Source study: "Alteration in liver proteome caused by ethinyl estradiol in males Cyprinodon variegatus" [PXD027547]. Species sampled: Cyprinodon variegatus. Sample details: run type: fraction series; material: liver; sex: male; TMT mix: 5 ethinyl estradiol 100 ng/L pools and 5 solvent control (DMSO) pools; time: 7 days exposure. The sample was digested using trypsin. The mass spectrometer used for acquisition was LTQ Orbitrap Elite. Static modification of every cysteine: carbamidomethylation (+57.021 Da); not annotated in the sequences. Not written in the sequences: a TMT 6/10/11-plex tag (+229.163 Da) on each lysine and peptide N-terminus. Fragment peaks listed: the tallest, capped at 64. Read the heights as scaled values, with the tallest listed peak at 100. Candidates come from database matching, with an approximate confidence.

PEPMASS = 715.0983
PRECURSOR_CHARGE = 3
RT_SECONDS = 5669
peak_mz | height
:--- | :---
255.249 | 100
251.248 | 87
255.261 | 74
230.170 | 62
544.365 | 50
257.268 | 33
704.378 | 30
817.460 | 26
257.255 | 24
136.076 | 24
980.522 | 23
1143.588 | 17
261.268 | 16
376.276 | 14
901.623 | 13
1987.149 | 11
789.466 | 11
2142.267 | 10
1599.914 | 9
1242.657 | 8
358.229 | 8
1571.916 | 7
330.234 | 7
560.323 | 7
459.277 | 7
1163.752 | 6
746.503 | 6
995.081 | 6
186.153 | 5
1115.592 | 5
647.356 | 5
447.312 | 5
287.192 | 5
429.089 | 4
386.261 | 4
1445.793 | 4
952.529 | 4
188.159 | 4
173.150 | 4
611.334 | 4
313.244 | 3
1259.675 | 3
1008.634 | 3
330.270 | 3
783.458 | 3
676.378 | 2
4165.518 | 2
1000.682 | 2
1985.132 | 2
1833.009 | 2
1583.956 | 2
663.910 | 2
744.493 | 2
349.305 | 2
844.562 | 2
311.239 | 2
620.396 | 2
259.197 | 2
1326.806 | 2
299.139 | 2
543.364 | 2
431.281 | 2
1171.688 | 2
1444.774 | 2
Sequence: GATTSGLYYVKPAK, near certain
Modified residues: only the fixed ones; Calculated mass: 2142.2657 Da; Precursor mass error: +3.4 ppm; Matched intensity: 46%; Bond coverage: 13 of 13; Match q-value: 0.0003; Source protein: Fibrinogen gamma chain (A0A3Q2FUE5); Order taken from the database: none
Matched peaks:
| m/z | ion |
|---|---|
| 376.276 | y_1 |
| 447.312 | y_2 |
| 544.365 | y_3 |
| 901.623 | y_4 |
| 1000.682 | y_5 |
| 1163.752 | y_6 |
| 1326.806 | y_7 |
| 663.910 | y_7^2+ |
| 1583.956 | y_10 |
| 287.192 | b_1 |
| 358.229 | b_2 |
| 459.277 | b_3 |
| 560.323 | b_4 |
| 647.356 | b_5 |
| 704.378 | b_6 |
| 817.460 | b_7 |
| 980.522 | b_8 |
| 1143.588 | b_9 |
| 1242.657 | b_10 |
| 1599.914 | b_11 |
| 259.197 | a_1 |
| 330.234 | a_2 |
| 431.281 | a_3 |
| 676.378 | a_6 |
| 789.466 | a_7 |
| 952.529 | a_8 |
| 1115.592 | a_9 |
| 1571.916 | a_11 |
| 620.396 | int. YVK |
| 783.458 | int. YYVK |
| 136.076 | Y immonium |
| 230.170 | whole tag |